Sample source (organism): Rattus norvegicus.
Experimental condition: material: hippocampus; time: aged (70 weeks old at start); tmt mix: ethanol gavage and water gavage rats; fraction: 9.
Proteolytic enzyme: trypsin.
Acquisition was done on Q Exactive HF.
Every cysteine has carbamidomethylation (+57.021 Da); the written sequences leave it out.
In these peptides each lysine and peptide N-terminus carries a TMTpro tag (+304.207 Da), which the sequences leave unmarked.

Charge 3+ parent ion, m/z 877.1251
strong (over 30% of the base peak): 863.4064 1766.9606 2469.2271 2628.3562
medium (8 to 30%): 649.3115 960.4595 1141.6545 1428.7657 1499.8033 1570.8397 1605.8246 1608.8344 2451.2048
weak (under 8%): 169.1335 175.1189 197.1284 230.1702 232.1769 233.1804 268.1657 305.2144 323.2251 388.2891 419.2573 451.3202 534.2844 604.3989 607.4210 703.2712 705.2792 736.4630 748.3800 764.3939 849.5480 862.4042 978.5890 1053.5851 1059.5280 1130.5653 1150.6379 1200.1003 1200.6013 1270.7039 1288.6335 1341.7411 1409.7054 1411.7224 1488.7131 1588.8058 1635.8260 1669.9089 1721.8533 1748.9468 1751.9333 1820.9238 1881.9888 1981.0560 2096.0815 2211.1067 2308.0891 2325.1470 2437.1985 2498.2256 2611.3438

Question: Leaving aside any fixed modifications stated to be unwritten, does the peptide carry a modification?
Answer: None.

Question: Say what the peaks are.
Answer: 169.1335 -> internal PV-CO | 175.1189 -> y1 | 197.1284 -> internal PV | 268.1657 -> internal PVA | 305.2144 -> cleaved tag | 419.2573 -> b1 | 534.2844 -> b2 | 607.4210 -> y2 | 649.3115 -> b3 | 736.4630 -> y3 | 748.3800 -> b4 | 849.5480 -> y4 | 863.4064 -> b5 | 960.4595 -> b6 | 978.5890 -> y5 | 1059.5280 -> b7 | 1130.5653 -> b8 | 1141.6545 -> y6 | 1270.7039 -> y7 | 1288.6335 -> b10 | 1341.7411 -> y8 | 1428.7657 -> y9 | 1488.7131 -> b12 | 1499.8033 -> y10 | 1570.8397 -> y11 | 1669.9089 -> y12 | 1748.9468 -> y13-H2O | 1766.9606 -> y13 | 1881.9888 -> y14 | 1981.0560 -> y15 | 2096.0815 -> y16 | 2211.1067 -> y17

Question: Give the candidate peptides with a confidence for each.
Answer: NDDVDPVAASAEYELEKR (near certain)

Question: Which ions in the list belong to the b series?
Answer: b1, b2, b3, b4, b5, b6, b7, b8, b10 and b12.

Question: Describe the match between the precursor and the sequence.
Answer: The error is +0.2 ppm relative to the theoretical m/z of 877.1249.

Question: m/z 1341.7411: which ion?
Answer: m/z 1341.7411 = y8; the last 8 residues (AEYELEKR), charge 1+.